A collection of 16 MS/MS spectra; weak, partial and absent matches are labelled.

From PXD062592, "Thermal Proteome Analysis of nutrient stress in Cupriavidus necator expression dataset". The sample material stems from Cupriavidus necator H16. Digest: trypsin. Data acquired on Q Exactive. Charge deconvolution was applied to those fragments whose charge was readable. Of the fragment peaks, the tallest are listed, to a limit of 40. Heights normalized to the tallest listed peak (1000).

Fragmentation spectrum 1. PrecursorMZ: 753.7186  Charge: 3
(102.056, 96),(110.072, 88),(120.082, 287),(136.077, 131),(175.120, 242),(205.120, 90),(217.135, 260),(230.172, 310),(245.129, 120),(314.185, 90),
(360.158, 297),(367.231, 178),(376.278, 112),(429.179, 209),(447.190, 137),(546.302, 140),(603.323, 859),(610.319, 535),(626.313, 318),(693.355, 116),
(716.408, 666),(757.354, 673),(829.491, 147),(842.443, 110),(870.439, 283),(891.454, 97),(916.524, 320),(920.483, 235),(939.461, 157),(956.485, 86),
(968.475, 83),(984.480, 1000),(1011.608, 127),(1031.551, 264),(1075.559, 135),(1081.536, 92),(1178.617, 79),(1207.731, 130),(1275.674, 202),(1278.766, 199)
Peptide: [TMT6plex]-HQDM[Oxidation]LNPFDSLLGGGGLSR
Confidence: high
Peak annotations:
| m/z | ion |
|---|---|
| 175.120 | y1 |
| 546.302 | y6 |
| 603.323 | y7 |
| 716.408 | y8 |
| 829.491 | y9 |
| 916.524 | y10 |
| 1031.551 | y11 |
| 1178.617 | y12 |
| 1275.674 | y13 |
| 367.231 | b1 |
| 610.319 | b3 |
| 757.354 | b4 |
| 870.439 | b5 |
| 984.480 | b6 |
| 1081.536 | b7 |
| 693.355 | b4-CH4SO |
| 920.483 | b6-CH4SO |
| 842.443 | a5 |
| 956.485 | a6 |
| 217.135 | internal-PF-CO |
| 245.129 | internal-PF |
| 360.158 | internal-PFD |
| 447.190 | internal-PFDS |
| 110.072 | H immonium |
| 120.082 | F immonium |
| 230.172 | intact tag |

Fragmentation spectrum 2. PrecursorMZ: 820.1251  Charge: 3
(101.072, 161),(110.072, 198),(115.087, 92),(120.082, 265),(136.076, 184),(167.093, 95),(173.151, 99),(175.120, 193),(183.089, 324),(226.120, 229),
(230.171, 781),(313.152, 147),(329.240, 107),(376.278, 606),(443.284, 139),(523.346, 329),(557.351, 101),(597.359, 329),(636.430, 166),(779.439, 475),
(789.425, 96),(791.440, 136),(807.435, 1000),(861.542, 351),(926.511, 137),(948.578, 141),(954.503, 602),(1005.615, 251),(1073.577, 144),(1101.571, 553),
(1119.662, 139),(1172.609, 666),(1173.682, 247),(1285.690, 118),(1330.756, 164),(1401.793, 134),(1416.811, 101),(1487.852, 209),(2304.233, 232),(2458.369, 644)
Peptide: [TMT6plex]-GTIDDK[TMT6plex]GSIAAVMYAMK[TMT6plex]
Confidence: low
Peak annotations:
| m/z | ion |
|---|---|
| 376.278 | y1 |
| 1416.811 | b10 |
| 1487.852 | b11 |
| 954.503 | y6-NH3 |
| 2458.369 | precursor |
| 136.076 | Y immonium |
| 230.171 | intact tag |

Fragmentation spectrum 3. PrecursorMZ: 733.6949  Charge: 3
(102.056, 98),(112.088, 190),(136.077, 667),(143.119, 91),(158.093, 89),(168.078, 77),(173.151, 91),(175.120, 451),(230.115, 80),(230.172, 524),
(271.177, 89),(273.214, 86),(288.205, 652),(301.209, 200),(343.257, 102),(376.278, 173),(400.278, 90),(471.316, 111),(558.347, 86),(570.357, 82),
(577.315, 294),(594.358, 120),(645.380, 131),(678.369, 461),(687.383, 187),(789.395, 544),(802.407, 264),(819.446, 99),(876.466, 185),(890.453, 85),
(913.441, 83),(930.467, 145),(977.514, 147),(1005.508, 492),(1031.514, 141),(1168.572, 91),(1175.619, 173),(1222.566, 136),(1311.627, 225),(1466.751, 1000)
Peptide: [TMT6plex]-LQSSSSGEYTQDVANDIR
Confidence: high
Peak annotations:
| m/z | ion |
|---|---|
| 175.120 | y1 |
| 288.205 | y2 |
| 687.383 | y6 |
| 802.407 | y7 |
| 930.467 | y8 |
| 1031.514 | y9 |
| 343.257 | b1 |
| 471.316 | b2 |
| 558.347 | b3 |
| 645.380 | b4 |
| 819.446 | b6 |
| 876.466 | b7 |
| 1005.508 | b8 |
| 1168.572 | b9 |
| 158.093 | y1-NH3 |
| 271.177 | y2-NH3 |
| 913.441 | y8-NH3 |
| 977.514 | a8 |
| 230.115 | internal-TQ |
| 102.056 | E immonium |
| 112.088 | R-NH3 immonium |
| 136.077 | Y immonium |
| 230.172 | intact tag |

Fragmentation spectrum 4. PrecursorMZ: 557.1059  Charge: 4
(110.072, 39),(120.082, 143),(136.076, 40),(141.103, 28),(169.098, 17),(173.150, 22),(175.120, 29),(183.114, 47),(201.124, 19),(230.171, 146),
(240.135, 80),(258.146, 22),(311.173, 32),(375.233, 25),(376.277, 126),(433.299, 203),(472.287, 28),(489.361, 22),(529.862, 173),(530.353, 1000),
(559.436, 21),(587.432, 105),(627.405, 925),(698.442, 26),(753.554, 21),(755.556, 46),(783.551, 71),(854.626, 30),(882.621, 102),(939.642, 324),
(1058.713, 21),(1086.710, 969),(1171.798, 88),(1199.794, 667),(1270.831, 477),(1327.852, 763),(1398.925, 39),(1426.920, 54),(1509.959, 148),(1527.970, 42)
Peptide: [TMT6plex]-K[TMT6plex]PVVGFIAGVTAPPGK[TMT6plex]
Confidence: high
Peak annotations:
| m/z | ion |
|---|---|
| 376.277 | y1 |
| 433.299 | y2 |
| 530.353 | y3 |
| 627.405 | y4 |
| 698.442 | y5 |
| 587.432 | b1 |
| 783.551 | b3 |
| 882.621 | b4 |
| 939.642 | b5 |
| 1086.710 | b6 |
| 1199.794 | b7 |
| 1270.831 | b8 |
| 1327.852 | b9 |
| 1426.920 | b10 |
| 1527.970 | b11 |
| 1509.959 | b11-H2O |
| 559.436 | a1 |
| 755.556 | a3 |
| 854.626 | a4 |
| 1058.713 | a6 |
| 1171.798 | a7 |
| 1398.925 | a10 |
| 141.103 | internal-AP-CO |
| 169.098 | internal-AP |
| 183.114 | internal-VT-H2O |
| 201.124 | internal-VT |
| 240.135 | internal-GVT-H2O |
| 258.146 | internal-GVT |
| 120.082 | F immonium |
| 230.171 | intact tag |

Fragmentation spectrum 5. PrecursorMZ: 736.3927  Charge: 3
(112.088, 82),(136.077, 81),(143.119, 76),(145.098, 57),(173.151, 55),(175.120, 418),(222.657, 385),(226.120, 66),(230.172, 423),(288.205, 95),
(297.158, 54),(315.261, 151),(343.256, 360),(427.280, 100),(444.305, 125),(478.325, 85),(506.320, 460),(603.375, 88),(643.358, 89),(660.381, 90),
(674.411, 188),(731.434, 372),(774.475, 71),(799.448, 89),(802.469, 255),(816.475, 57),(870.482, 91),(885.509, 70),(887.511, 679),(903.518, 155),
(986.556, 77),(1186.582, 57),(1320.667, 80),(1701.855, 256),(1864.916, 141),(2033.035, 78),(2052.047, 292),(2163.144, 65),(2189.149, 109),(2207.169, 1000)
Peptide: [TMT6plex]-LYPAGATTNSDAGVTDIRR
Confidence: high
Peak annotations:
| m/z | ion |
|---|---|
| 175.120 | y1 |
| 444.305 | y3 |
| 222.657 | y3++ |
| 660.381 | y5 |
| 816.475 | y7 |
| 887.511 | y8 |
| 1701.855 | y17 |
| 1864.916 | y18 |
| 343.256 | b1 |
| 506.320 | b2 |
| 603.375 | b3 |
| 674.411 | b4 |
| 731.434 | b5 |
| 802.469 | b6 |
| 903.518 | b7 |
| 1320.667 | b11 |
| 427.280 | y3-NH3 |
| 643.358 | y5-NH3 |
| 799.448 | y7-NH3 |
| 870.482 | y8-NH3 |
| 1186.582 | y11-NH3 |
| 885.509 | b7-H2O |
| 986.556 | b8-H2O |
| 315.261 | a1 |
| 478.325 | a2 |
| 774.475 | a6 |
| 2207.169 | precursor |
| 226.120 | internal-PAG |
| 297.158 | internal-PAGA |
| 112.088 | R-NH3 immonium |
| 136.077 | Y immonium |
| 230.172 | intact tag |

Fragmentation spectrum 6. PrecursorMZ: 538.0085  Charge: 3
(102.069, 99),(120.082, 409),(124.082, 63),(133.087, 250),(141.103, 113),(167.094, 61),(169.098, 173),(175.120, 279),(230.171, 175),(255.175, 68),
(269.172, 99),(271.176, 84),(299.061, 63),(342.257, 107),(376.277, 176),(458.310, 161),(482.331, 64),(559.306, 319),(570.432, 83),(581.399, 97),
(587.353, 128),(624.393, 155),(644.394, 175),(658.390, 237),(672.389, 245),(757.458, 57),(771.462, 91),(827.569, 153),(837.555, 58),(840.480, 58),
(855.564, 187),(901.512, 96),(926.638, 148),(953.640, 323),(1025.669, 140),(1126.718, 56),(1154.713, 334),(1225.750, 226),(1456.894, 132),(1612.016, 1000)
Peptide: [TMT6plex]-RLVLGSVAEAVIR
Confidence: high
Peak annotations:
| m/z | ion |
|---|---|
| 175.120 | y1 |
| 458.310 | y4 |
| 587.353 | y5 |
| 658.390 | y6 |
| 757.458 | y7 |
| 901.512 | y9 |
| 855.564 | b6 |
| 1025.669 | b8 |
| 1154.713 | b9 |
| 1225.750 | b10 |
| 271.176 | y2-NH3 |
| 482.331 | b2-NH3 |
| 581.399 | b3-NH3 |
| 837.555 | b6-H2O |
| 570.432 | a3 |
| 827.569 | a6 |
| 1126.718 | a9 |
| 1612.016 | precursor |
| 230.171 | intact tag |

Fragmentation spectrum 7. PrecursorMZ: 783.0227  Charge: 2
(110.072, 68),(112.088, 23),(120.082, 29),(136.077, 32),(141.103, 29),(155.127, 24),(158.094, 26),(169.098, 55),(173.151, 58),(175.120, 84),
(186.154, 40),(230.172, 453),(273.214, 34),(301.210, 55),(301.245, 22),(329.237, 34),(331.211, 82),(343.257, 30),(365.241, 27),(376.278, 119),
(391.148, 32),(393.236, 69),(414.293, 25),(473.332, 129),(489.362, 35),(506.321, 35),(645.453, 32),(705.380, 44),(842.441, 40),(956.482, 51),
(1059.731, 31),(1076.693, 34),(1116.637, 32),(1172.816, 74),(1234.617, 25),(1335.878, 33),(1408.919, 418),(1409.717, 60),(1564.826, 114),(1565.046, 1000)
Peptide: [TMT6plex]-YLGK[TMT6plex]GVLK[TMT6plex]
Confidence: fairly high
Peak annotations:
| m/z | ion |
|---|---|
| 376.278 | y1 |
| 489.362 | y2 |
| 645.453 | y4 |
| 1059.731 | y6 |
| 1172.816 | y7 |
| 393.236 | b1 |
| 506.321 | b2 |
| 1076.693 | b6 |
| 365.241 | a1 |
| 1565.046 | precursor |
| 136.077 | Y immonium |
| 230.172 | intact tag |

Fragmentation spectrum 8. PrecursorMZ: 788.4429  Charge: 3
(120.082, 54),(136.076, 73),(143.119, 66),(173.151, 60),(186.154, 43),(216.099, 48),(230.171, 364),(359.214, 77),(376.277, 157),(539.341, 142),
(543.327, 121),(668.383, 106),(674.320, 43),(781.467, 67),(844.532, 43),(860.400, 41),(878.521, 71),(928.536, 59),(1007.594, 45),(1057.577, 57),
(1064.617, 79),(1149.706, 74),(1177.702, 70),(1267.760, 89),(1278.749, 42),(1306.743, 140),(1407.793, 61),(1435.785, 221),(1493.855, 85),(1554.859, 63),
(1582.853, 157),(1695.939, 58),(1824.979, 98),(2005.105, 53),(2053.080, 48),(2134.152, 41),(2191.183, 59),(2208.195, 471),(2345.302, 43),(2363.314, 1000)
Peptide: [TMT6plex]-EAGK[TMT6plex]YGLEEFLEYK[TMT6plex]
Confidence: high
Peak annotations:
| m/z | ion |
|---|---|
| 376.277 | y1 |
| 539.341 | y2 |
| 668.383 | y3 |
| 781.467 | y4 |
| 928.536 | y5 |
| 1057.577 | y6 |
| 2005.105 | y13 |
| 359.214 | b1 |
| 844.532 | b4 |
| 1007.594 | b5 |
| 1064.617 | b6 |
| 1177.702 | b7 |
| 1306.743 | b8 |
| 1435.785 | b9 |
| 1582.853 | b10 |
| 1695.939 | b11 |
| 1824.979 | b12 |
| 1149.706 | a7 |
| 1278.749 | a8 |
| 1407.793 | a9 |
| 1554.859 | a10 |
| 2363.314 | precursor |
| 120.082 | F immonium |
| 136.076 | Y immonium |
| 230.171 | intact tag |

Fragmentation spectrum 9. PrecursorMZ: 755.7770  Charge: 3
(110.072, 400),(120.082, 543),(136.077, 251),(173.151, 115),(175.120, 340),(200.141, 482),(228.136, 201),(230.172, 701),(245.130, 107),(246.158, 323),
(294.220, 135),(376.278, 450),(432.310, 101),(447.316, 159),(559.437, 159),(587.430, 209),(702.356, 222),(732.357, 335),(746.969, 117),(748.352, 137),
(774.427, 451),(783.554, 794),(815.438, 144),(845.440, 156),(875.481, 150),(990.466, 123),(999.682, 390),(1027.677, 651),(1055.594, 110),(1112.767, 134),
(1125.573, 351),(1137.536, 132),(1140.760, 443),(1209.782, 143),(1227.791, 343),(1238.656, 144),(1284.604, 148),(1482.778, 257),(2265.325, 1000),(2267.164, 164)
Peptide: [TMT6plex]-K[TMT6plex]PVPFLSYTPNAFLGR
Confidence: high
Peak annotations:
| m/z | ion |
|---|---|
| 175.120 | y1 |
| 774.427 | y7 |
| 875.481 | y8 |
| 1125.573 | y10 |
| 1238.656 | y11 |
| 1482.778 | y13 |
| 587.430 | b1 |
| 294.220 | b1++ |
| 783.554 | b3 |
| 1027.677 | b5 |
| 1140.760 | b6 |
| 1227.791 | b7 |
| 1209.782 | b7-H2O |
| 559.437 | a1 |
| 999.682 | a5 |
| 1112.767 | a6 |
| 2265.325 | precursor |
| 245.130 | internal-PF |
| 120.082 | F immonium |
| 136.077 | Y immonium |
| 230.172 | intact tag |

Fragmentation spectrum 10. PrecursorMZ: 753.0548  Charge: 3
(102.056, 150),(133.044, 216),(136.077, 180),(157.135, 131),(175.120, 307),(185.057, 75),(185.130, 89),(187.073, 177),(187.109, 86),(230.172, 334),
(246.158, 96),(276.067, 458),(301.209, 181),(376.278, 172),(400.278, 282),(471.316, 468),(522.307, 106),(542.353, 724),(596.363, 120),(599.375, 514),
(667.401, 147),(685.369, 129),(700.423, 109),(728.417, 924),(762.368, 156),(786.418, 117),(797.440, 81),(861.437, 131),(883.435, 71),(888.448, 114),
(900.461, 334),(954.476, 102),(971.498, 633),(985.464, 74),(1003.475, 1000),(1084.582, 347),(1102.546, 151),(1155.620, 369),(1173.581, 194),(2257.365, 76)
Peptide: [TMT6plex]-AVAAGEC[Carbamidomethyl]DVAIANTYYIAR
Confidence: high
Peak annotations:
| m/z | ion |
|---|---|
| 175.120 | y1 |
| 246.158 | y2 |
| 522.307 | y4 |
| 685.369 | y5 |
| 786.418 | y6 |
| 900.461 | y7 |
| 971.498 | y8 |
| 1084.582 | y9 |
| 1155.620 | y10 |
| 301.209 | b1 |
| 400.278 | b2 |
| 471.316 | b3 |
| 542.353 | b4 |
| 599.375 | b5 |
| 728.417 | b6 |
| 888.448 | b7 |
| 1003.475 | b8 |
| 1102.546 | b9 |
| 1173.581 | b10 |
| 883.435 | y7-NH3 |
| 954.476 | y8-NH3 |
| 985.464 | b8-H2O |
| 700.423 | a6 |
| 157.135 | internal-AI-CO |
| 185.130 | internal-AI |
| 187.073 | internal-GE |
| 276.067 | internal-C[Carbamidomethyl]D |
| 102.056 | E immonium |
| 133.044 | C(cam) immonium |
| 136.077 | Y immonium |
| 230.172 | intact tag |

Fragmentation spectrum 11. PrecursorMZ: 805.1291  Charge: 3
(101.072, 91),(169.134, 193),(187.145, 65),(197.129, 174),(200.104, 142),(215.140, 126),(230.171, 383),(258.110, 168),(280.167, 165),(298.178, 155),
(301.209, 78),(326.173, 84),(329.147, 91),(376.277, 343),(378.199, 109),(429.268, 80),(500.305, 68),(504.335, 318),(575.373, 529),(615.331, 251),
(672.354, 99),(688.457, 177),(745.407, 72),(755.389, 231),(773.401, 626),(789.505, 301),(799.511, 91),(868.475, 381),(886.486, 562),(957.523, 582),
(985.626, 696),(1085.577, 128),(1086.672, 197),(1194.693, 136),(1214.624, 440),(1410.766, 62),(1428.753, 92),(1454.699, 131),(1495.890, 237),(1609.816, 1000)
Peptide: [TMT6plex]-AQADGTLAQEITPVTIAQK[TMT6plex]
Confidence: high
Peak annotations:
| m/z | ion |
|---|---|
| 376.277 | y1 |
| 504.335 | y2 |
| 575.373 | y3 |
| 688.457 | y4 |
| 789.505 | y5 |
| 985.626 | y7 |
| 1086.672 | y8 |
| 301.209 | b1 |
| 429.268 | b2 |
| 500.305 | b3 |
| 615.331 | b4 |
| 672.354 | b5 |
| 773.401 | b6 |
| 886.486 | b7 |
| 957.523 | b8 |
| 1085.577 | b9 |
| 1214.624 | b10 |
| 1428.753 | b12 |
| 755.389 | b6-H2O |
| 868.475 | b7-H2O |
| 745.407 | a6 |
| 169.134 | internal-PV-CO |
| 187.145 | internal-TL-CO |
| 197.129 | internal-PV |
| 200.104 | internal-QA |
| 215.140 | internal-TL |
| 258.110 | internal-QE |
| 280.167 | internal-TPV-H2O |
| 298.178 | internal-TPV |
| 329.147 | internal-AQE |
| 101.072 | Q immonium |
| 230.171 | intact tag |

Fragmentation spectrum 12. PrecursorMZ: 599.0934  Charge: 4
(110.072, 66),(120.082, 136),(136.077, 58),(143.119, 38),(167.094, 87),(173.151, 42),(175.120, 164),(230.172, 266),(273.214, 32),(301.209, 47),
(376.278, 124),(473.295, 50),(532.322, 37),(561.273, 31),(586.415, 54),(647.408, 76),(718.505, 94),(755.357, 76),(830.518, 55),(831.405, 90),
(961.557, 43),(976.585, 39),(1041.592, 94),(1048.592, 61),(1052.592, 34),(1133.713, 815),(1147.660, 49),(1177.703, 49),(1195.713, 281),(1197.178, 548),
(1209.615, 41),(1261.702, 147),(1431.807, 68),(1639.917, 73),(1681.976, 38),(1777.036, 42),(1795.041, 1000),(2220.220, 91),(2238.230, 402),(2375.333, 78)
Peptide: [TMT6plex]-K[TMT6plex]NEMSVNIGISDK[TMT6plex]DR
Confidence: fairly high
Peak annotations:
| m/z | ion |
|---|---|
| 175.120 | y1 |
| 647.408 | y3 |
| 830.518 | b3 |
| 961.557 | b4 |
| 1048.592 | b5 |
| 1147.660 | b6 |
| 1261.702 | b7 |
| 1431.807 | b9 |
| 1197.178 | precursor++ |
| 230.172 | intact tag |

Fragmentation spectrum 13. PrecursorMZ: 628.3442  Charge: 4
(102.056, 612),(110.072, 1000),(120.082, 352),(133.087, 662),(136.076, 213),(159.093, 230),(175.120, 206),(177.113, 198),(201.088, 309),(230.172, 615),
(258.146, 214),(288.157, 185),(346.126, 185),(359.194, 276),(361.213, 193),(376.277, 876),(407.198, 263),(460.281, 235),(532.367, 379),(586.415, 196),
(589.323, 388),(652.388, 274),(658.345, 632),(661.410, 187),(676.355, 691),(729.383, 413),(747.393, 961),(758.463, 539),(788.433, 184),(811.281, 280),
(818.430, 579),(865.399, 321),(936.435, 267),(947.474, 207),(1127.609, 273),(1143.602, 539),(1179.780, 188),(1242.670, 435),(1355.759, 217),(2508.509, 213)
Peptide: [TMT6plex]-LQLGFSH[Oxidation]DVIHEMPEGVK[TMT6plex]
Confidence: low
Runners-up: [TMT6plex]-LQLGFSHDVIHEM[Oxidation]PEGVK[TMT6plex] - very low
Same sequence; the site is what is uncertain.
Peak annotations for the leading candidate:
| m/z | ion |
|---|---|
| 376.277 | y1 |
| 532.367 | y3 |
| 661.410 | y4 |
| 758.463 | y5 |
| 818.430 | y12++ |
| 1143.602 | b8 |
| 1242.670 | b9 |
| 1355.759 | b10 |
| 102.056 | E immonium |
| 110.072 | H immonium |
| 120.082 | F immonium |
| 230.172 | intact tag |

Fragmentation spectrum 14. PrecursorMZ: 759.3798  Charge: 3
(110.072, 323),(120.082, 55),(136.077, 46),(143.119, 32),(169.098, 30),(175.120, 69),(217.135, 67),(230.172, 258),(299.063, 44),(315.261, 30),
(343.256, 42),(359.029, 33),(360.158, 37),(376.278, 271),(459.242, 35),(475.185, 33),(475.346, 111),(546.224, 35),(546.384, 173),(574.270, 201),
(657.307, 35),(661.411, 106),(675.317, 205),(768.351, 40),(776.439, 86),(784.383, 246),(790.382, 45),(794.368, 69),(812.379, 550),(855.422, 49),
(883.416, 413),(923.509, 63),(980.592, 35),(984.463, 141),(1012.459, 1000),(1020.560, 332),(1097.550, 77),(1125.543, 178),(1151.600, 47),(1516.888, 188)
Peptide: [TMT6plex]-NDDTHAEIMPFDDAVK[TMT6plex]
Confidence: high
Peak annotations:
| m/z | ion |
|---|---|
| 376.278 | y1 |
| 475.346 | y2 |
| 546.384 | y3 |
| 661.411 | y4 |
| 776.439 | y5 |
| 923.509 | y6 |
| 1020.560 | y7 |
| 1151.600 | y8 |
| 459.242 | b2 |
| 574.270 | b3 |
| 675.317 | b4 |
| 812.379 | b5 |
| 883.416 | b6 |
| 1012.459 | b7 |
| 1125.543 | b8 |
| 657.307 | b4-H2O |
| 794.368 | b5-H2O |
| 784.383 | a5 |
| 855.422 | a6 |
| 984.463 | a7 |
| 1097.550 | a8 |
| 360.158 | internal-PFD |
| 475.185 | internal-PFDD |
| 546.224 | internal-PFDDA |
| 110.072 | H immonium |
| 120.082 | F immonium |
| 230.172 | intact tag |

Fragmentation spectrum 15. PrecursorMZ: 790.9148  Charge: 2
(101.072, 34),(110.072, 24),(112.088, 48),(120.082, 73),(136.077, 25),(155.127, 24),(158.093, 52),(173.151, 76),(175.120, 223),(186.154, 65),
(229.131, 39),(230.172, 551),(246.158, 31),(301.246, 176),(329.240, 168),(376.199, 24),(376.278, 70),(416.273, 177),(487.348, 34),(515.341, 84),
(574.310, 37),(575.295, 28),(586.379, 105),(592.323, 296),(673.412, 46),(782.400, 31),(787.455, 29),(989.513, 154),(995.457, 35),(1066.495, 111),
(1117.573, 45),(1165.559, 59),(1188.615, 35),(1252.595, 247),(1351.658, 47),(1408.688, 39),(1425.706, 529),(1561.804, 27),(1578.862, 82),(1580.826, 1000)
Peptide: [TMT6plex]-VSVASNSDQAFAR
Confidence: high
Peak annotations:
| m/z | ion |
|---|---|
| 175.120 | y1 |
| 246.158 | y2 |
| 592.323 | y5 |
| 995.457 | y9 |
| 1066.495 | y10 |
| 1165.559 | y11 |
| 1252.595 | y12 |
| 329.240 | b1 |
| 416.273 | b2 |
| 515.341 | b3 |
| 586.379 | b4 |
| 673.412 | b5 |
| 787.455 | b6 |
| 989.513 | b8 |
| 1117.573 | b9 |
| 1188.615 | b10 |
| 158.093 | y1-NH3 |
| 229.131 | y2-NH3 |
| 376.199 | y3-NH3 |
| 575.295 | y5-NH3 |
| 301.246 | a1 |
| 487.348 | a3 |
| 782.400 | precursor-NH3++ |
| 1580.826 | precursor |
| 101.072 | Q immonium |
| 112.088 | R-NH3 immonium |
| 120.082 | F immonium |
| 230.172 | intact tag |

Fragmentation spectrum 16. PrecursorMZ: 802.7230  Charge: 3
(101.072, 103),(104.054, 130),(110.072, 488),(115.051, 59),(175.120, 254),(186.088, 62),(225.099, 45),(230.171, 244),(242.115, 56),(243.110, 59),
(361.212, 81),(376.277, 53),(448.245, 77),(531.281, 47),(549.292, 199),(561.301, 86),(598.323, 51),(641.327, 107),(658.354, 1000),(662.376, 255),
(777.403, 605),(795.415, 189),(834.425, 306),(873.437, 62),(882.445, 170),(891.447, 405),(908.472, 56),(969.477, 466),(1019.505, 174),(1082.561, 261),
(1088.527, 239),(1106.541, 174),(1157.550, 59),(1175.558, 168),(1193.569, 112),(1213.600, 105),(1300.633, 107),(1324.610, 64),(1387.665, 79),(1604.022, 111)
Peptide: [TMT6plex]-MSTLDGGQSSMLSSHPGSLER
Confidence: high
Peak annotations:
| m/z | ion |
|---|---|
| 175.120 | y1 |
| 561.301 | y5 |
| 658.354 | y6 |
| 795.415 | y7 |
| 882.445 | y8 |
| 969.477 | y9 |
| 1082.561 | y10 |
| 1213.600 | y11 |
| 1300.633 | y12 |
| 1387.665 | y13 |
| 361.212 | b1 |
| 448.245 | b2 |
| 549.292 | b3 |
| 662.376 | b4 |
| 777.403 | b5 |
| 834.425 | b6 |
| 891.447 | b7 |
| 1019.505 | b8 |
| 1106.541 | b9 |
| 1193.569 | b10 |
| 1324.610 | b11 |
| 641.327 | y6-NH3 |
| 531.281 | b3-H2O |
| 873.437 | b7-H2O |
| 1088.527 | b9-H2O |
| 1175.558 | b10-H2O |
| 115.051 | internal-GG |
| 186.088 | internal-GQ |
| 225.099 | internal-SH |
| 242.115 | internal-PGS |
| 243.110 | internal-GGQ |
| 101.072 | Q immonium |
| 104.054 | M immonium |
| 110.072 | H immonium |
| 230.171 | intact tag |